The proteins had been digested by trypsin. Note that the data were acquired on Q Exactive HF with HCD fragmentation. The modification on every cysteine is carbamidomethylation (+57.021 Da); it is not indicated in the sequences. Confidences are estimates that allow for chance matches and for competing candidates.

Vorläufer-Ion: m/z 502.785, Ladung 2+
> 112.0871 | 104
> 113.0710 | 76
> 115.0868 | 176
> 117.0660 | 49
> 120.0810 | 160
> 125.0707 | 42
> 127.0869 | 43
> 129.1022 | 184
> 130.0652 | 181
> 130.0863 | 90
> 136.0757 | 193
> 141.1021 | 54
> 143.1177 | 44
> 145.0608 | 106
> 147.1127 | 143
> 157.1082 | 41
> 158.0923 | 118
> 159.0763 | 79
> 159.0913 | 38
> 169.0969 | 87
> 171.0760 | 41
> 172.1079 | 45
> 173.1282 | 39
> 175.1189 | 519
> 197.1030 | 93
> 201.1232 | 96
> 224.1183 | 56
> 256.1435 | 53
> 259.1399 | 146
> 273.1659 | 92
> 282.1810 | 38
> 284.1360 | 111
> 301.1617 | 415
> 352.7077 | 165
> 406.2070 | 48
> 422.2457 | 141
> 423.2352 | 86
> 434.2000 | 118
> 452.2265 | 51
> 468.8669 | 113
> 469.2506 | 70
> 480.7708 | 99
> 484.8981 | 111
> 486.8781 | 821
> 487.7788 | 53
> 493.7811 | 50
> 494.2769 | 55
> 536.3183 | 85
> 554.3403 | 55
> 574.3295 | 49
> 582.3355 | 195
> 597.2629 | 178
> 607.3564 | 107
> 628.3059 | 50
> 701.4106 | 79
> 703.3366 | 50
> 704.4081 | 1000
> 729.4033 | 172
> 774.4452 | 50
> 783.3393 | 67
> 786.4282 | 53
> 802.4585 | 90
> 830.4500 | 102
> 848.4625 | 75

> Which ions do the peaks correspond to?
{"y6": 704.4081, "y1": 175.1189, "b3": 301.1617, "b6": 582.3355, "b7": 729.4033, "y6(2+)": 352.7077, "imm(F)": 120.0810, "y2-NH3": 259.1399, "y7-NH3(2+)": 422.2457, "y1-NH3": 158.0923, "b3-NH3": 284.1360, "y5": 607.3564, "b2": 145.0608, "imm(R-NH3)": 112.0871, "b8": 830.4500, "a3": 273.1659, "a8": 802.4585, "int(PA)": 169.0969, "y3": 423.2352, "y4": 536.3183, "a7": 701.4106, "b5": 469.2506, "a6": 554.3403, "precursor-NH3(2+)": 494.2769, "int(PA-CO)": 141.1021, "b5-NH3": 452.2265, "precursor-H2O(2+)": 493.7811, "a2": 117.0660, "y3-NH3": 406.2070, "y1-H2O": 157.1082, "int(PAI)": 282.1810}

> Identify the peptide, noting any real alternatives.
SGRPAIFTR (firm)